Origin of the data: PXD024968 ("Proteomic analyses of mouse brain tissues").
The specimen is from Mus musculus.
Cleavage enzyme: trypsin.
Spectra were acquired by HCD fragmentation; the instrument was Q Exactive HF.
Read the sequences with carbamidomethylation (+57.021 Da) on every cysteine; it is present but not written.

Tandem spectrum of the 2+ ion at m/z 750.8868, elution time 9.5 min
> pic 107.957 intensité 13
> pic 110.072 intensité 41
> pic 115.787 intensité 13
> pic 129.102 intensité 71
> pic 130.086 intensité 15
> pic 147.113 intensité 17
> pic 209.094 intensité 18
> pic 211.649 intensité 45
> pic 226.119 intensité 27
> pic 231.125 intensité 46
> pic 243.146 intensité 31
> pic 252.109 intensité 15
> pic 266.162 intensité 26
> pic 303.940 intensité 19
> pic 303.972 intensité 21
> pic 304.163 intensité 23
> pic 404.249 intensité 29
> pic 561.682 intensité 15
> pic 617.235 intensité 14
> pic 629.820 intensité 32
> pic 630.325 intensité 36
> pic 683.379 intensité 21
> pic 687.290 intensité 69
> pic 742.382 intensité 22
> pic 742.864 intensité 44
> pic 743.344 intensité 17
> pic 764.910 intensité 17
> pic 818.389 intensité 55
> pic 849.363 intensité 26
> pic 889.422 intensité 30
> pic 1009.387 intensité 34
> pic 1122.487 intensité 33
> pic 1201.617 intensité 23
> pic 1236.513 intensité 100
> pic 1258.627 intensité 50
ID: NKGPSKAPSDDGSLK
Est. probability: 0.90
Also possible: none in contention
Organism: Mus musculus
Residues the ladder does not order: N1-K2, P4-K6, P8-D11, G12-L14
Annotation: {"y1-18": 129.10, "y1-17": 130.09, "y1": 147.11, "b2-17": 226.12, "b2": 243.15, "y4": 404.25, "y13^2": 629.82, "y13^2+i": 630.33, "b7": 683.38, "precursor-17^2": 742.38, "y8": 818.39, "y9": 889.42, "y12": 1201.62, "y13": 1258.63}